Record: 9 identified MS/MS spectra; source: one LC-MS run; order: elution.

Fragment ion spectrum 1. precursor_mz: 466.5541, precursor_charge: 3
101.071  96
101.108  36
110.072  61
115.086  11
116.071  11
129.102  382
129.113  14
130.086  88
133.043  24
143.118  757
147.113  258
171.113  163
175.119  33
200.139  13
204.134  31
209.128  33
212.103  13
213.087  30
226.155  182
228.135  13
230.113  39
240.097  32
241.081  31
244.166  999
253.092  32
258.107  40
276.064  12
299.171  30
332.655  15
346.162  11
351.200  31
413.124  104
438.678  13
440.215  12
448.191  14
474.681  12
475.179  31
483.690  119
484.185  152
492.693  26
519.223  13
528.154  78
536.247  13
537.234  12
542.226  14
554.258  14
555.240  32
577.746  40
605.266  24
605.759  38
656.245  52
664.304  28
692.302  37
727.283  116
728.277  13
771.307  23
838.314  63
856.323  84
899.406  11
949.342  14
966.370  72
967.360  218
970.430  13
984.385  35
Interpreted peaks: 147.113 y1 +K, 244.166 y2 +P, 519.223 y4 +C(+57.02)D, 771.307 y6 +DH, 899.406 y7 +K, 970.430 y8 +A, 171.113 b2 +AV, 299.171 b3 +Q, 440.215 b8++, 577.746 b10++ +C(+57.02)D, 129.102 y1-H2O, 130.086 y1-NH3, 226.155 y2-H2O, 605.266 y10-H2O++, 605.759 y10-NH3++, 143.118 a2, 200.139 internal-AK, 213.087 internal-DP, 228.135 internal-VQ, 230.113 internal-QE-CO, 240.097 internal-QE-H2O, 253.092 internal-DH, 258.107 internal-QE, 276.064 internal-C(+57.02)D, 413.124 internal-DHC(+57.02), 528.154 internal-DHC(+57.02)D, 101.071 immonium Q, 101.108 immonium K, 110.072 immonium H, 133.043 immonium C(cam)
Proposed peptide: AVQEAKDHC(+57.02)DPK
Assignment confidence: 99%
Mods: carbamidomethylation on C9; Explained intensity: 72%; Bonds covered: 8 of 11; Protein match: Alanine aminotransferase 2 (GPT2, Q8TD30); Taxon: Homo sapiens

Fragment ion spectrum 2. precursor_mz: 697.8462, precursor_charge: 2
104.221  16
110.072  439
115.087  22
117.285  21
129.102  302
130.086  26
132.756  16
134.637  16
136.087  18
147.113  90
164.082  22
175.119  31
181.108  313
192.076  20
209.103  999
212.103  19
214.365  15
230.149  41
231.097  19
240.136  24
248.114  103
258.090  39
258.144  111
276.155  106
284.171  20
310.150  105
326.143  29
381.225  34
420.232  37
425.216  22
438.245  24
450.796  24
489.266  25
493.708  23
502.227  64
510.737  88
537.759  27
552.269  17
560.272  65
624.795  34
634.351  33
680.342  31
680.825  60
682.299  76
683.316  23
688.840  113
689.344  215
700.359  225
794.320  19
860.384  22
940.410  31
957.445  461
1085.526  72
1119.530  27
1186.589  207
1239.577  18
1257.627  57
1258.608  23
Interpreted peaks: 147.113 y1 +K, 276.155 y2 +E, 489.266 y4 +NV, 700.359 y6 +PN, 860.384 y7 +C(+57.02), 957.445 y8 +P, 1186.589 y10 +TK, 1257.627 y11 +A, 209.103 b2 +HA, 310.150 b3 +T, 438.245 b4 +K, 510.737 b9++, 1119.530 b10 +V, 560.272 b10++, 624.795 b11++ +E, 129.102 y1-H2O, 130.086 y1-NH3, 258.144 y2-H2O, 940.410 y8-NH3, 420.232 b4-H2O, 502.227 b9-NH3++, 181.108 a2, 688.840 precursor-H2O++, 212.103 internal-PN, 230.149 internal-TK, 258.090 internal-PC(+57.02), 326.143 internal-PNN, 425.216 internal-PNNV, 682.299 internal-PC(+57.02)PNNV, 110.072 immonium H
Proposed peptide: HATKPC(+57.02)PNNVEK
Assignment confidence: 99%
Mods: carbamidomethylation on C6; Explained intensity: 81%; Bonds covered: 10 of 11; Protein match: Tubulointerstitial nephritis antigen (TINAG, Q9UJW2); Taxon: Homo sapiens

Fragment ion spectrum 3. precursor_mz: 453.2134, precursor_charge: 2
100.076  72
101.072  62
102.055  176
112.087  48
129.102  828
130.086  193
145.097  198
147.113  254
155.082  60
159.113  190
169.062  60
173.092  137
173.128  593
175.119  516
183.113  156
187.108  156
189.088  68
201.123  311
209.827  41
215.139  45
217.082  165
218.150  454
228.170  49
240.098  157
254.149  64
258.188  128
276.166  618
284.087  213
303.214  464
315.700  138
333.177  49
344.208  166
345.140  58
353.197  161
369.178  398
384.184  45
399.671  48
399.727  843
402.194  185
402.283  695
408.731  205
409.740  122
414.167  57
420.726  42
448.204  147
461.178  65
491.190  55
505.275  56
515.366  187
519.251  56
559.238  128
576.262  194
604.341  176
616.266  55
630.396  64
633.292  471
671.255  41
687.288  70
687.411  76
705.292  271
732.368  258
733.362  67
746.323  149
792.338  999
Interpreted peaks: 147.113 y1 +K, 576.262 y6, 705.292 y7 +E, 792.338 y8 +S, 201.123 b2 +LS, 559.238 b6, 129.102 y1-H2O, 130.086 y1-NH3, 687.288 y7-H2O, 183.113 b2-H2O, 369.178 b4-H2O, 173.128 a2, 102.055 immonium E
Proposed peptide: LSEGDGAEK
Assignment confidence: 98%
Mods: none; Explained intensity: 34%; Bonds covered: 5 of 8; Protein match: Glucagon-like peptide 2 receptor (GLP2R, O95838); Taxon: Homo sapiens

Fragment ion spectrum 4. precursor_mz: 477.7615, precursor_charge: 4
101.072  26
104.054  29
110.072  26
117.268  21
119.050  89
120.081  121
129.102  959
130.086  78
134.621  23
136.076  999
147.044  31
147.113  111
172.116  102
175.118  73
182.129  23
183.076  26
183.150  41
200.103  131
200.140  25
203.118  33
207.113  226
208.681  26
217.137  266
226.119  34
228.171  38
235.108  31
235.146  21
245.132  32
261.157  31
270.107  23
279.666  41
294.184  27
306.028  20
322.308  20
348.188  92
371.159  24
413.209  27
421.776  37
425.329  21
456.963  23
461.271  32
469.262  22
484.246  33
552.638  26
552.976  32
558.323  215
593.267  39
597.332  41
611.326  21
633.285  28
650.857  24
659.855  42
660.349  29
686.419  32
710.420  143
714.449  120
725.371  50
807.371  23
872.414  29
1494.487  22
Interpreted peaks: 147.113 y1 +K, 261.157 y2 +N, 348.188 y3 +S, 461.271 y4 +L, 558.323 y5 +P, 279.666 y5++, 686.419 y6 +K, 611.326 y11++, 659.855 y12++ +P, 235.108 b2 +YA, 129.102 y1-H2O, 130.086 y1-NH3, 650.857 y12-H2O++, 207.113 a2, 270.107 internal-PDG, 371.159 internal-PDGT, 633.285 internal-PDGTYV, 101.072 immonium Q, 136.076 immonium Y
Proposed peptide: YAQVKPDGTYVKPLSNK
Assignment confidence: 99%
Mods: none; Explained intensity: 60%; Bonds covered: 9 of 16; Protein match: Peroxisomal acyl-coenzyme A oxidase 1 (ACOX1, Q15067); Taxon: Homo sapiens

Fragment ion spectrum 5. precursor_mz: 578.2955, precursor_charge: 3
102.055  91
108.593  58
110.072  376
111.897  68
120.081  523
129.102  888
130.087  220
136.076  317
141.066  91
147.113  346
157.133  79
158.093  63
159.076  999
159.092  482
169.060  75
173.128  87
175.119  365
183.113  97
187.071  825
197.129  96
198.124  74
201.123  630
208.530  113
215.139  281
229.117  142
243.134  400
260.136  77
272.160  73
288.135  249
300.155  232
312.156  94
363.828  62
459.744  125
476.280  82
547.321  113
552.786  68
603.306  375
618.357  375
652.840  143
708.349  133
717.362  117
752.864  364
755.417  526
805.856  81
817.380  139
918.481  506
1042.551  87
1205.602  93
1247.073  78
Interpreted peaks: 147.113 y1 +K, 476.280 y4 +NSK, 547.321 y5 +A, 618.357 y6 +A, 755.417 y7 +H, 918.481 y8 +Y, 459.744 y8++, 552.786 y9++ +W, 1205.602 y10 +T, 603.306 y10++, 652.840 y11++ +V, 717.362 y12++ +E, 187.071 b2 +DA, 300.155 b3 +L, 129.102 y1-H2O, 130.087 y1-NH3, 708.349 y12-H2O++, 169.060 b2-H2O, 159.076 a2, 272.160 a3, 173.128 internal-VT-CO, 183.113 internal-VT-H2O, 201.123 internal-VT, 215.139 internal-LE-CO, 229.117 internal-EV, 243.134 internal-LE, 288.135 internal-TW, 102.055 immonium E, 110.072 immonium H, 136.076 immonium Y, 159.092 immonium W
Proposed peptide: DALEVTWYHAANSKK
Assignment confidence: 99%
Mods: none; Explained intensity: 79%; Bonds covered: 11 of 14; Protein match: Protein FAM151A (FAM151A, Q8WW52); Taxon: Homo sapiens

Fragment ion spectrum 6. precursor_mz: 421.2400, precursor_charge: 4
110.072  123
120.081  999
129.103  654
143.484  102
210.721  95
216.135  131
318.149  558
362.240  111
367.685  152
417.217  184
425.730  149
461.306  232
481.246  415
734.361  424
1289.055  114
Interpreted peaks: 362.240 y3 +SKK, 461.306 y4 +V, 318.149 b5++, 734.361 b6 +V, 367.685 b6++, 417.217 b7++ +V, 481.246 b8++ +Q, 129.103 y1-H2O, 216.135 internal-SK, 110.072 immonium H, 120.081 immonium F
Proposed peptide: HRPEDVVQFLVSKK
Assignment confidence: 90%
Mods: none; Explained intensity: 90%; Bonds covered: 6 of 13; Protein match: HCLS1-binding protein 3 (HS1BP3, Q53T59); Taxon: Homo sapiens

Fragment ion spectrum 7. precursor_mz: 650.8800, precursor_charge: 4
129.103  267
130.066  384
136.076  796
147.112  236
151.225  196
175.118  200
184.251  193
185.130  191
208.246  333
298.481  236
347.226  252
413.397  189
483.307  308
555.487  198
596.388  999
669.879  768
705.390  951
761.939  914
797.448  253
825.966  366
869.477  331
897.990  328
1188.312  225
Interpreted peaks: 175.118 y1 +R, 669.879 y12++, 705.390 y13++ +A, 761.939 y14++ +I, 797.448 y15++ +A, 825.966 y16++ +G, 869.477 y17++ +S, 897.990 y18++ +G, 483.307 b4, 596.388 b5 +L, 347.226 b6++ +P, 185.130 internal-AI
Proposed peptide: RINVLPLGSGAIAGNPLGVDRELLR
Assignment confidence: 90%
Mods: none; Explained intensity: 64%; Bonds covered: 11 of 24; Protein match: Argininosuccinate lyase (ASL, P04424); Taxon: Homo sapiens

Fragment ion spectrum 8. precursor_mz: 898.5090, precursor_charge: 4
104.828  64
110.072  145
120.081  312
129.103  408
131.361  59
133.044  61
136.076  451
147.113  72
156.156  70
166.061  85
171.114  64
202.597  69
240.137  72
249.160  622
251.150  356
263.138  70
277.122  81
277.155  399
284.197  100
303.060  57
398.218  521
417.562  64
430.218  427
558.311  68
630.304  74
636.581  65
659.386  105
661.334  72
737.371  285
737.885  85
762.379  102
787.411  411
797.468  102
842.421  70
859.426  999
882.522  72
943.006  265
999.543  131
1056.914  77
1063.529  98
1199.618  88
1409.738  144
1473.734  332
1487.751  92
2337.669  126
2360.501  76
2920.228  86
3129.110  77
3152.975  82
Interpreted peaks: 661.334 y6, 762.379 y7 +T, 859.426 y8 +P, 430.218 y8++, 1473.734 y14, 737.371 y14++, 943.006 y18++, 999.543 y19++ +I, 277.155 b2 +YI, 797.468 b14++, 882.522 b16++ +IG, 1409.738 y14-CH4SO, 249.160 a2, 171.114 internal-IG, 251.150 internal-HL, 284.197 internal-IIG, 110.072 immonium H, 120.081 immonium F, 136.076 immonium Y
Proposed peptide: YIFPAHLQKPTLAIIGLIKPLGSM(+15.99)IPTGETQAR
Assignment confidence: 90%
Mods: oxidation on M24; Explained intensity: 61%; Bonds covered: 8 of 32; Protein match: Flavin-containing monooxygenase 1 (FMO1, Q01740); Taxon: Homo sapiens

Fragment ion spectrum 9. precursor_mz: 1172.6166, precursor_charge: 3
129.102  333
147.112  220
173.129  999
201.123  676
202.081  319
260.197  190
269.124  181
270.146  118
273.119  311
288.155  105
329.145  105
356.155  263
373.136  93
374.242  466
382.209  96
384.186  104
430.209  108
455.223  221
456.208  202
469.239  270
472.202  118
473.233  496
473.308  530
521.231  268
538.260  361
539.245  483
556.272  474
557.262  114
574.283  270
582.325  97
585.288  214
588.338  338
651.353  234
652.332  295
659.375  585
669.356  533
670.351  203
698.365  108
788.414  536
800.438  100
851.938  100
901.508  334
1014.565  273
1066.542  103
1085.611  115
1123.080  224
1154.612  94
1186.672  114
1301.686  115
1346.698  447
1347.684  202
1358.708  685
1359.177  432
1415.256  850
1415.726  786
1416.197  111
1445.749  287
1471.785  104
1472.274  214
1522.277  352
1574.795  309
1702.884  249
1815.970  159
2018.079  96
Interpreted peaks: 147.112 y1 +K, 260.197 y2 +I, 374.242 y3 +N, 473.308 y4 +V, 588.338 y5 +D, 659.375 y6 +A, 788.414 y7 +E, 901.508 y8 +L, 1014.565 y9 +L, 1085.611 y10 +A, 1186.672 y11 +T, 1346.698 y12 +C(+57.02), 1445.749 y13 +V, 1574.795 y14 +E, 1702.884 y15 +K, 1815.970 y16 +L, 2018.079 y18 +AM, 1066.542 y19++ +N, 1123.080 y20++ +L, 1301.686 y23++ +EEV, 1358.708 y24++ +N, 1415.256 y25++ +I, 1471.785 y26++ +I, 201.123 b2 +SL, 288.155 b3 +S, 473.233 b5 +NA, 574.283 b6 +T, 800.438 b8 +II, 1522.277 b28++, 129.102 y1-H2O, 270.146 b3-H2O, 384.186 b4-H2O, 455.223 b5-H2O, 456.208 b5-NH3, 556.272 b6-H2O, 557.262 b6-NH3, 669.356 b7-H2O, 670.351 b7-NH3, 173.129 a2, 202.081 internal-SN, 273.119 internal-SNA, 329.145 internal-DVN, 373.136 internal-NEE, 430.209 internal-LNAM, 472.202 internal-NEEV, 1472.274 y26++ isotope
Proposed peptide: SLSNATIINEEVLNAMLKEVC(+57.02)TALLEADVNIK
Assignment confidence: 99%
Mods: carbamidomethylation on C21; Explained intensity: 75%; Bonds covered: 26 of 31; Protein match: Signal recognition particle subunit SRP54 (SRP54, P61011); Taxon: Homo sapiens

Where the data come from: organism=Homo sapiens. The digesting enzyme was trypsin. Instrument | Q Exactive HF.